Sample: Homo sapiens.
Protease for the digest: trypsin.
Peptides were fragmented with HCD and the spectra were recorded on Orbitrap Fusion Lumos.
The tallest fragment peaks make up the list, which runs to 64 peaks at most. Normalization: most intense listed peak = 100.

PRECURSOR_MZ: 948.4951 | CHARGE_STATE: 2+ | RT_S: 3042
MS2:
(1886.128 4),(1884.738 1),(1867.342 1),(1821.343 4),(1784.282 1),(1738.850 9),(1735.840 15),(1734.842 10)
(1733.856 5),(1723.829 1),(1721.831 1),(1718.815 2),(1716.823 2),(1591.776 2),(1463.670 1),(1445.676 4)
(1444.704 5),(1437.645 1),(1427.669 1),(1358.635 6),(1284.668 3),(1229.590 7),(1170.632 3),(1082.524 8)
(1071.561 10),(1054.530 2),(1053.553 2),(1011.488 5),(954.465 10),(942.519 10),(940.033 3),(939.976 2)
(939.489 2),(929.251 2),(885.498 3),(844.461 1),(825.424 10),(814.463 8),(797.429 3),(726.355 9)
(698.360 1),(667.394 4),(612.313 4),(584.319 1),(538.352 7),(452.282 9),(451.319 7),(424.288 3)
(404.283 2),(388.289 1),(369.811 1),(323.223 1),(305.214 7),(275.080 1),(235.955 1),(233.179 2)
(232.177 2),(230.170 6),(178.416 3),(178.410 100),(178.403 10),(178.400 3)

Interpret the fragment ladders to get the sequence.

The 2+ precursor at m/z 948.4951 corresponds to a neutral mass of 1894.976 Da.

From the C-terminus, the y series, with water plus one proton (19.018) as its origin:
y1 451.319: +432.301 = K(+304.21)
y2 538.352: +87.033 = S
y3 667.394: +129.042 = E
y4 814.463: +147.069 = F
y5 885.498: +71.035 = A
y6 942.519: +57.021 = G
y7 1071.561: +129.042 = E
y8 1170.632: +99.071 = V
y9 1284.668: +114.036 = N
y10 1444.704: +160.036 = C(+57.02)
Remainder from the last y ion to MH+: 451.28 = F with the terminal +304.21

b ladder from the N-terminus, baseline proton = 1.007:
b1 452.282: +451.275 = F with the terminal +304.21
b2 612.313: +160.031 = C(+57.02)
b3 726.355: +114.042 = N
b4 825.424: +99.069 = V
b5 954.465: +129.041 = E
b6 1011.488: +57.023 = G
b7 1082.524: +71.036 = A
b8 1229.590: +147.066 = F
b9 1358.635: +129.045 = E
b10 1445.676: +87.041 = S
From the end of the b ladder to the whole peptide (MH+, less water): 432.30 = K(+304.21)

The peptide matched here is (+304.21)-FC(+57.02)NVEGAFESK(+304.21); its mass is calculated as 1894.974 Da.

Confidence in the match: 99%
Fragment assignments:
| m/z | ion |
|---|---|
| 275.080 | internal C(+57.02)N |
| 305.214 | cleaved tag |
| 424.288 | a1 |
| 451.319 | y1 |
| 452.282 | b1 |
| 538.352 | y2 |
| 584.319 | a2 |
| 612.313 | b2 |
| 667.394 | y3 |
| 698.360 | a3 |
| 726.355 | b3 |
| 797.429 | y4-NH3 |
| 814.463 | y4 |
| 825.424 | b4 |
| 885.498 | y5 |
| 939.489 | precursor-H2O 2+ |
| 939.976 | precursor-NH3 2+ |
| 942.519 | y6 |
| 954.465 | b5 |
| 1011.488 | b6 |
| 1053.553 | y7-H2O |
| 1054.530 | y7-NH3 |
| 1071.561 | y7 |
| 1082.524 | b7 |
| 1170.632 | y8 |
| 1229.590 | b8 |
| 1284.668 | y9 |
| 1358.635 | b9 |
| 1427.669 | b10-H2O |
| 1444.704 | y10 |
| 1445.676 | b10 |